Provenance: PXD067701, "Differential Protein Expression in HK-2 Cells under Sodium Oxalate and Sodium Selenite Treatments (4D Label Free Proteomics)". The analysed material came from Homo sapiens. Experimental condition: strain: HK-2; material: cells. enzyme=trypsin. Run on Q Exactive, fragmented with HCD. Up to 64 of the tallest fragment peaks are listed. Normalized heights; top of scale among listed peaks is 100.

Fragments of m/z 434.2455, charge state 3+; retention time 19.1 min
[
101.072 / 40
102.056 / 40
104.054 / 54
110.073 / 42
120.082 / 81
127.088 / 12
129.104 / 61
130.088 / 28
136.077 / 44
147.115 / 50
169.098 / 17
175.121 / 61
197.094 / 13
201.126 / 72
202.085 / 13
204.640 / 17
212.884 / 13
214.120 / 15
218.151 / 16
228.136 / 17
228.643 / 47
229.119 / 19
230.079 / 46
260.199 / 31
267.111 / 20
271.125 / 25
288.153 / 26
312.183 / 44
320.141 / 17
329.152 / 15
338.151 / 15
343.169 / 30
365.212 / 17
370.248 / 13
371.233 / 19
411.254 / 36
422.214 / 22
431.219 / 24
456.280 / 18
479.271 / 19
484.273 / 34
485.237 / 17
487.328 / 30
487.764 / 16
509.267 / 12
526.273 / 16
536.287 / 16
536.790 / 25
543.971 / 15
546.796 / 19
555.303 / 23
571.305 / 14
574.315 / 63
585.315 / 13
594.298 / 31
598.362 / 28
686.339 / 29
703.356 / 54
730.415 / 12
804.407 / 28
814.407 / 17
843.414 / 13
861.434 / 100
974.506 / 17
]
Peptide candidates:
* MRPVSDQVQIK, very strong
Mods: none
Formula: C55H97N17O17S
Calculated monoisotopic mass: 1299.6969 Da
Precursor error: +13.6 ppm
Intensity explained: 29%
Backbone bonds with an ion: 7 of 10
Protein match: PAT complex subunit CCDC47 (CCDC47, Q96A33)
Organism: Homo sapiens
Observed mass: 1299.715 Da
Cleavage: one end was not made by the enzyme
Stretches of unproven order: M1-R2, P3-V4, V8-Q9
Assigned peaks:
- imm. Q, 101.072
- imm. M, 104.054
- y1-H2O, 129.104
- y1-NH3, 130.088
- y1, 147.115
- y2, 260.199
- b2-NH3, 271.125
- b2, 288.153
- y3-H2O, 370.248
- y3-NH3, 371.233
- a4, 456.280
- b4, 484.273
- y4, 487.328
- b5, 571.305
- y5-NH3, 598.362
- b6, 686.339
- y6, 730.415
- b7, 814.407